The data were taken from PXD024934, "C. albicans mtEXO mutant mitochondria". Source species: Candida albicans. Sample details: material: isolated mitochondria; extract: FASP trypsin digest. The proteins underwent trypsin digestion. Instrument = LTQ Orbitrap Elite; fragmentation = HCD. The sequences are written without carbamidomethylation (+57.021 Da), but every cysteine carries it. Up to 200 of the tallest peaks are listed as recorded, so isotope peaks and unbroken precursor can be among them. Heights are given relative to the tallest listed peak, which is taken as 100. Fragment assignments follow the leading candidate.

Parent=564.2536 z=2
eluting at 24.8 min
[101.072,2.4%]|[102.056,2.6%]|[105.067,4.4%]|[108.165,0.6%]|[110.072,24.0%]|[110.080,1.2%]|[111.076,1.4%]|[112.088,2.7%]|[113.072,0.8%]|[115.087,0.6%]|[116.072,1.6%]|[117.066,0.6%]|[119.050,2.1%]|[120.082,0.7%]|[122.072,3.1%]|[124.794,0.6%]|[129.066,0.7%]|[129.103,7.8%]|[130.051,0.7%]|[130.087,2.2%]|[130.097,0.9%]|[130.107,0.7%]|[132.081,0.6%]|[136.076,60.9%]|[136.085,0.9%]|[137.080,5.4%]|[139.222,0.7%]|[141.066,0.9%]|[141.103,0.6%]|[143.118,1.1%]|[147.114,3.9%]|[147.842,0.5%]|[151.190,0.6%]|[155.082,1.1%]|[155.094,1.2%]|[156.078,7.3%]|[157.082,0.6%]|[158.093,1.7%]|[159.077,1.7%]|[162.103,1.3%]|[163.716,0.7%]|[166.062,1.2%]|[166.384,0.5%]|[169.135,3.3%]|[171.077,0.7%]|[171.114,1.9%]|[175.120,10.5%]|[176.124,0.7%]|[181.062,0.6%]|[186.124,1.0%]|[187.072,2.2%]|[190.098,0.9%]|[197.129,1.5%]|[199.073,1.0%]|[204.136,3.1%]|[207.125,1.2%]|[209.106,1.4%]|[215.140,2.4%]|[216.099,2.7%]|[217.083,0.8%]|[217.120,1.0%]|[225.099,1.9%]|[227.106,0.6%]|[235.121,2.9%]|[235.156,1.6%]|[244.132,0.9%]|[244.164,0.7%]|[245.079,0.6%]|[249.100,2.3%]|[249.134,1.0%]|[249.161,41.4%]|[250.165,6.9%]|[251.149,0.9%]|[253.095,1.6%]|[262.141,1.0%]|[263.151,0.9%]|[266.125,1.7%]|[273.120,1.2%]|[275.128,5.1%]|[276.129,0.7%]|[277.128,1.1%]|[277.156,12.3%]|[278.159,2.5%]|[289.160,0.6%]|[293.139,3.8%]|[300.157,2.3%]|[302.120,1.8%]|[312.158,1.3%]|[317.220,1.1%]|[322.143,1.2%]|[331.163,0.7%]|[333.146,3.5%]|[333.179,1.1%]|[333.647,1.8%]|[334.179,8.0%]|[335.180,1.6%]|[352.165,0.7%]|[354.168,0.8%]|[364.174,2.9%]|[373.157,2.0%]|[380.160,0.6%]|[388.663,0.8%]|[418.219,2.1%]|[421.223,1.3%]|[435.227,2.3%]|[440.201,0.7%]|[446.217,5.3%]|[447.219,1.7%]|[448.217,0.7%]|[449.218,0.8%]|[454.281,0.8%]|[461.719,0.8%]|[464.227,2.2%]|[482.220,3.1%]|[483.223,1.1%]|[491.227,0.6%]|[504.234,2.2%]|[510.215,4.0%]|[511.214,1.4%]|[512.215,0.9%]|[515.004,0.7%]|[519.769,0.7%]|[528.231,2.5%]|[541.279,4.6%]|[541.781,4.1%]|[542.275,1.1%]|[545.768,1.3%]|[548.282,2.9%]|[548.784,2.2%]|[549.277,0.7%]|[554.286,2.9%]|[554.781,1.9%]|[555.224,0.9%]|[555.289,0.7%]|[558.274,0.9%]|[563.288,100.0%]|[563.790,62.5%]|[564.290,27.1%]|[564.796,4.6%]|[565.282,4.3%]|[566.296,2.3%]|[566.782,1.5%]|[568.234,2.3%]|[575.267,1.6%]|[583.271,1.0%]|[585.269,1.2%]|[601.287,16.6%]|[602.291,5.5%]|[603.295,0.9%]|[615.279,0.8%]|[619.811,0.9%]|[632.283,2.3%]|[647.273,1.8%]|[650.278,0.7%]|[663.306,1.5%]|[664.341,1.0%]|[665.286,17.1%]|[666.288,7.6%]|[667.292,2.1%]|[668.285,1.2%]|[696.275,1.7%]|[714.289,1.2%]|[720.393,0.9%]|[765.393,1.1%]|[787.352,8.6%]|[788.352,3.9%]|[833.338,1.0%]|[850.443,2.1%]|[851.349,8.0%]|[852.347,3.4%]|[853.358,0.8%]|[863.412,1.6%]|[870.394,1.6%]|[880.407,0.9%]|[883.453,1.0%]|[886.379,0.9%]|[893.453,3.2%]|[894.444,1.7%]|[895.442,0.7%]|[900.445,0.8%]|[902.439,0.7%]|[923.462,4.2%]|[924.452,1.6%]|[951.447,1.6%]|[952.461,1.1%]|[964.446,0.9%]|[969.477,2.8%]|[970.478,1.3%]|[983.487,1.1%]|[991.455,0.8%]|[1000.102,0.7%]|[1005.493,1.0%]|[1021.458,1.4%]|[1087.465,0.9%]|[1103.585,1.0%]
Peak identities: {"156.078": "y1", "293.139": "y2", "364.174": "y3", "568.234": "y5", "665.286": "y6", "333.146": "y6^2+", "851.349": "y8", "964.446": "y9", "277.156": "b2", "334.179": "b3", "275.128": "y2-H2O", "504.234": "y5-CH4SO", "601.287": "y6-CH4SO", "388.663": "y7-H2O^2+", "787.352": "y8-CH4SO", "833.338": "y8-H2O", "249.161": "a2", "143.118": "int. LG-CO", "155.082": "int. PG", "159.077": "int. GE-CO", "171.114": "int. LG", "187.072": "int. GE", "209.106": "int. AH", "227.106": "int. EP", "300.157": "int. LGE", "302.120": "int. PGM[Oxidation]", "373.157": "int. PGM[Oxidation]A", "510.215": "int. PGM[Oxidation]AH", "102.056": "imm. E", "110.072": "imm. H", "136.076": "imm. Y", "111.076": "imm. H 13C", "137.080": "imm. Y 13C", "157.082": "y1 13C", "250.165": "a2 13C", "276.129": "y2-H2O 13C", "278.159": "b2 13C", "333.647": "y6^2+ 13C", "335.180": "b3 13C", "511.214": "int. PGM[Oxidation]AH 13C", "512.215": "int. PGM[Oxidation]AH 13C2", "602.291": "y6-CH4SO 13C", "603.295": "y6-CH4SO 13C2", "666.288": "y6 13C", "667.292": "y6 13C2", "788.352": "y8-CH4SO 13C", "852.347": "y8 13C", "853.358": "y8 13C2"}
Likeliest peptide: YLGEPGM[Oxidation]AHH (confidence 98%)
Mods: oxidation on M7
Precursor mass error: +5.4 ppm
Share of listed intensity explained: 42%
Bond coverage: 8 of 9
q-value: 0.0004
Taxon: Candida albicans
Neutral mass: 1126.493 Da
Order not shown by the fragments: G6-M7